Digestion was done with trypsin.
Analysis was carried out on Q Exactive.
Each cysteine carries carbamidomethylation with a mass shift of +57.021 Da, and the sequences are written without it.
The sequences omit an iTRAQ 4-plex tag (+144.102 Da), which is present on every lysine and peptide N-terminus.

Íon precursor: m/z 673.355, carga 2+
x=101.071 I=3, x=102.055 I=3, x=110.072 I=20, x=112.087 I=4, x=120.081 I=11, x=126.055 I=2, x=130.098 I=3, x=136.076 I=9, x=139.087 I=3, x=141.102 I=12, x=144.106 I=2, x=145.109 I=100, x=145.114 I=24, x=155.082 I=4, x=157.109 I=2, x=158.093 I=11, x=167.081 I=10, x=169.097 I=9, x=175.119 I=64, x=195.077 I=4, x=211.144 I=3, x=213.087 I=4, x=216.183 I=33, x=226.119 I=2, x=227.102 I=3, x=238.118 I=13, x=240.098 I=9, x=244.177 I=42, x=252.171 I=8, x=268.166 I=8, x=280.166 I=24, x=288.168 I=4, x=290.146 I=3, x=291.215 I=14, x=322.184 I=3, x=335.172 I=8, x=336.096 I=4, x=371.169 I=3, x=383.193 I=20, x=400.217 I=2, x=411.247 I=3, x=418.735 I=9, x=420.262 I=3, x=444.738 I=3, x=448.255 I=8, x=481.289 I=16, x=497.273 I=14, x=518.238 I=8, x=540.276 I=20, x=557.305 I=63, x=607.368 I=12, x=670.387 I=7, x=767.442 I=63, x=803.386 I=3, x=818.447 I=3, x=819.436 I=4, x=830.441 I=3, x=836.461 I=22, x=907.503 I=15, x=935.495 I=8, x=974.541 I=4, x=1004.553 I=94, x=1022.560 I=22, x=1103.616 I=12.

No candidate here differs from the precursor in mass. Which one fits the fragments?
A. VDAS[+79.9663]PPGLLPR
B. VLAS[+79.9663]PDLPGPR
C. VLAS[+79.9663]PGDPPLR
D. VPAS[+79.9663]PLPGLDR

Best fit: D
The number of matched b and y ions is 2 for A, 2 for B, 2 for C and 6 for D.

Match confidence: 99%
Peak labels:
145.109,intact tag
1004.553,y10-H3PO4
175.119,y1
767.442,y7
557.305,y5
244.177,b1
216.183,a1
836.461,y8-H3PO4
383.193,int(PGLD)
540.276,y5-NH3
481.289,b4-H3PO4
907.503,y9-H3PO4
141.102,int(PA-CO)
158.093,y1-NH3
418.735,y8-H3PO4^2
169.097,int(PA)
268.166,int(LPG)
670.387,y6
112.087,imm R-NH3
336.096,int(PAS[+79.9663])
155.082,int(PG)
211.144,int(PL)
290.146,y2
157.109,y1-H2O